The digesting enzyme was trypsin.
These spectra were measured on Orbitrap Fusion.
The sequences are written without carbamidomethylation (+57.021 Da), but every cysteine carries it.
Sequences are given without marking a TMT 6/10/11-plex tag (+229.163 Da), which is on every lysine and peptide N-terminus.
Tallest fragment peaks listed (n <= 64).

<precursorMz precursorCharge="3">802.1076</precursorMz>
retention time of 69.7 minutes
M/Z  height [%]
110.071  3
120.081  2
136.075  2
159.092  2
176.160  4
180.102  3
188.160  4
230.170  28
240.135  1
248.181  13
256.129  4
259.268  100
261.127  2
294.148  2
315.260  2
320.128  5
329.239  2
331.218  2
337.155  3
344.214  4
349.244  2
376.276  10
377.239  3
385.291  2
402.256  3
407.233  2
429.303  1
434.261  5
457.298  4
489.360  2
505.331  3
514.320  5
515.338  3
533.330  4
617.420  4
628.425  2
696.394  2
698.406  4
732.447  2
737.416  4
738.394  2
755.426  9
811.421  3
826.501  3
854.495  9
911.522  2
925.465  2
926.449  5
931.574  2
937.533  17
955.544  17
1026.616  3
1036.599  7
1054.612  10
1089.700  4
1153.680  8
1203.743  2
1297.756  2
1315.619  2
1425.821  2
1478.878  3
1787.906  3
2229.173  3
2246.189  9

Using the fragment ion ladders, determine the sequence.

The precursor has m/z 802.1076 and charge 3+, which gives a neutral mass of 2403.301 Da.

The y ladder begins at 19.018 (water plus a proton) and is read from the C-terminus:
y1 376.276: +357.258 = K(+229.16)
y2 489.360: +113.084 = L/I
y3 617.420: +128.060 = Q
y4 732.447: +115.027 = D
y5 1089.700: +357.253 = K(+229.16)
y6 1203.743: +114.043 = N
y? 1478.878: +275.135 = a gap that may be F + Q (this step gives no order)
From the end of the y ladder to the whole peptide (MH+): 925.43 = a gap that this step does not resolve

Series: b; read from: N-terminus; start: a proton (1.007):
b1 377.239: +376.232 = F with the terminal +229.16
b2 434.261: +57.022 = G
b3 533.330: +99.069 = V
b4 696.394: +163.064 = Y
b5 811.421: +115.027 = perhaps D
b6 926.449: +115.028 = D
b? 1315.619: +389.170 = a gap that this step does not resolve
b? 1787.906: +472.287 = a gap that may be D + K(+229.16) (this step gives no order)
Remainder from the last b ion to MH+ minus water: 598.39 = a gap that this step does not resolve

Combined: FGVY<115.027>D<275.135>NKDQLK. These steps give only the mass of each gap. L = Leu or Ile.

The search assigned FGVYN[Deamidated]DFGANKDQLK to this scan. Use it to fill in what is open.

N[Deamidated] accounts for the 115.027 gap (calc. 115.027).
FGA accounts for the 275.135 gap (calc. 275.127).
The peptide's calculated mass is 2403.304 Da.

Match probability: 99%
Fragment ions:
- F immonium, 120.081
- Y immonium, 136.075
- intact tag, 230.170
- a1, 349.244
- y1, 376.276
- b1, 377.239
- b2, 434.261
- y2, 489.360
- a3, 505.331
- b3, 533.330
- y3, 617.420
- b4, 696.394
- y4, 732.447
- b5, 811.421
- b6, 926.449
- y5, 1089.700
- y6, 1203.743
- b10, 1315.619
- y9, 1478.878
- b12, 1787.906